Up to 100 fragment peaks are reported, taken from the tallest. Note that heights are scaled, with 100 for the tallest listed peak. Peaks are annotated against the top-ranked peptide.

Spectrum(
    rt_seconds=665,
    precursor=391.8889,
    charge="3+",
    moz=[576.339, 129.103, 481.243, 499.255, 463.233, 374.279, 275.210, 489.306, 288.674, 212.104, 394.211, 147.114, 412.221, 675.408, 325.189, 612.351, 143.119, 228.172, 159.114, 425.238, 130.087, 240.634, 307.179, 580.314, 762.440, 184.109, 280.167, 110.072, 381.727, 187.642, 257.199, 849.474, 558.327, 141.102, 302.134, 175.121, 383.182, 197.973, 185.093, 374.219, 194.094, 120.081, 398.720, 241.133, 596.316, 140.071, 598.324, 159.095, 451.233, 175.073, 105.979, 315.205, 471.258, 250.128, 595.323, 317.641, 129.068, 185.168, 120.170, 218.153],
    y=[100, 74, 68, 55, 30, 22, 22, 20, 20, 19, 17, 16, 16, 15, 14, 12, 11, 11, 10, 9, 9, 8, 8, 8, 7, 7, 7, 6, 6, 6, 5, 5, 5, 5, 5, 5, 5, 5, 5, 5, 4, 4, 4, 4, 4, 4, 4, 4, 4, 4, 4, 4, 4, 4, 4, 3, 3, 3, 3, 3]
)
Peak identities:
576.339,y5
129.103,y1-H2O
481.243,b5-H2O
499.255,b5
374.279,y3
275.210,y2
489.306,y4
288.674,y5++
212.104,b2
394.211,b4-H2O
147.114,y1
412.221,b4
675.408,y6
325.189,b3
228.172,int(VK)
425.238,y8++
130.087,y1-NH3
307.179,b3-H2O
580.314,b6-H2O
762.440,y7
184.109,a2
381.727,y7++
187.642,y3++
257.199,y2-H2O
849.474,y8
558.327,y5-H2O
302.134,int(VSD)
194.094,b2-H2O
598.324,b6
175.073,int(SS)
471.258,a5
What it could be:
#1 QT[Dehydrated]ISSVSDVKK | 0.90
Elemental formula: C50H88N14O18 | Calculated monoisotopic mass: 1172.6401 Da | Explained intensity: 77% | Protein: Uncharacterized protein (C3Y92_13295, A0A4P6HS32) | Protein positions: 3-13 | Observed mass: 1172.645 Da | Residues whose order the peaks leave open: Q1-T2

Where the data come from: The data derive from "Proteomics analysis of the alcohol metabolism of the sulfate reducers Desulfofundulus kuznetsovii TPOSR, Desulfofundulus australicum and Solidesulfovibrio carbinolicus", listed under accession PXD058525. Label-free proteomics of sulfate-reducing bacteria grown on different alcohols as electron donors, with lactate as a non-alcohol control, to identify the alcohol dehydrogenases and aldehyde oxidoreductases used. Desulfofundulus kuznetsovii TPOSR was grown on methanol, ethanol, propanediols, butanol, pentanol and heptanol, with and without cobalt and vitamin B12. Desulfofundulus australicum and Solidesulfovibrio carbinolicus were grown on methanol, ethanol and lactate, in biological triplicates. Recorded for this sample: material: cells; genotype: wild type; treatment: electron donor: methanol; dose: 20 mM; medium: sulfate basal medium with cobalt and vitamin B12; time: mid-exponential phase. The enzyme used for digestion was trypsin. For these measurements the instrument was Orbitrap Exploris 480 and fragmentation was done by HCD.